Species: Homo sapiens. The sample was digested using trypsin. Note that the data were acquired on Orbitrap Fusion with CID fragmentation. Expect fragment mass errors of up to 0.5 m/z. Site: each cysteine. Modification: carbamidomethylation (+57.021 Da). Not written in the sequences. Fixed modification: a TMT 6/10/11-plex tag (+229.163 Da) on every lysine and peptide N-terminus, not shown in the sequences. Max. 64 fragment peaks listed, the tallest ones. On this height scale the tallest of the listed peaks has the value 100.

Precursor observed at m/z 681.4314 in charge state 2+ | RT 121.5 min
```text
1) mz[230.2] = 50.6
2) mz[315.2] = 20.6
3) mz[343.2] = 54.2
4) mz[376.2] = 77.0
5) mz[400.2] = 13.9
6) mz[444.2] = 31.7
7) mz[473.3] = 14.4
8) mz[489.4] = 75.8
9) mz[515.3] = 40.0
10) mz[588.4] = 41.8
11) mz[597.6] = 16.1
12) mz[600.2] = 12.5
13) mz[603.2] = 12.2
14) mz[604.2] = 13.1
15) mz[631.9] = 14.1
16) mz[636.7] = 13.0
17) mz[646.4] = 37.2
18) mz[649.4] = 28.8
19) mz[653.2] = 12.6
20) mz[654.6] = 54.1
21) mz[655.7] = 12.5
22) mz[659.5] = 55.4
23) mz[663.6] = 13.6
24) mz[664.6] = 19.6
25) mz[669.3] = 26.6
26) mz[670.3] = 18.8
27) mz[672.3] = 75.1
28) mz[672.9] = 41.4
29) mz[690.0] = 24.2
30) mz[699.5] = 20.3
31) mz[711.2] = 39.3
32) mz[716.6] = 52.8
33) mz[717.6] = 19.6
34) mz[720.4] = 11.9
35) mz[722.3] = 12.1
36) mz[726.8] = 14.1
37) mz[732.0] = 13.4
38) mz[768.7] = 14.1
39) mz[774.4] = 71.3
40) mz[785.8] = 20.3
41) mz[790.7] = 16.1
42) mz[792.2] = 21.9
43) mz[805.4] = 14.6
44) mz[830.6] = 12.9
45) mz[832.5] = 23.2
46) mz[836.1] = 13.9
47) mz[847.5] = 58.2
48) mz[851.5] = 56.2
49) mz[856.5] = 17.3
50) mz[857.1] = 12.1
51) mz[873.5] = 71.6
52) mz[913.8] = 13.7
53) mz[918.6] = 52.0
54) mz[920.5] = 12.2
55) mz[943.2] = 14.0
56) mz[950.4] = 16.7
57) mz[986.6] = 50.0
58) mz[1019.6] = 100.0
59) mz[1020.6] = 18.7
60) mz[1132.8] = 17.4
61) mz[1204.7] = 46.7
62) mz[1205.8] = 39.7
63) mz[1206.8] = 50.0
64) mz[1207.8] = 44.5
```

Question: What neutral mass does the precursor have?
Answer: 1360.848 Da, found by subtracting 1.00728 from the m/z and multiplying the difference by 2.

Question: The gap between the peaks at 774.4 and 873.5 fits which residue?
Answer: The difference is 99.1, which corresponds to valine (V), residue mass 99.1.

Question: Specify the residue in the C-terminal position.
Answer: K, lysine.

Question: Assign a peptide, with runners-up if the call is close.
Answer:
1. LTAMQVLK 0.99

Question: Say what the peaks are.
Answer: a1 = 315.2; b1 = 343.2; y1 = 376.2; b2 = 444.2; y2 = 489.4; b3 = 515.3; y3 = 588.4; b4 = 646.4; parent-H2O^2 = 672.3; y4 = 716.6; y4 13C = 717.6; b5 = 774.4; y5 = 847.5; b6-NH3 = 856.5; b6 = 873.5; y6 = 918.6; b7 = 986.6; y7 = 1019.6; y7 13C = 1020.6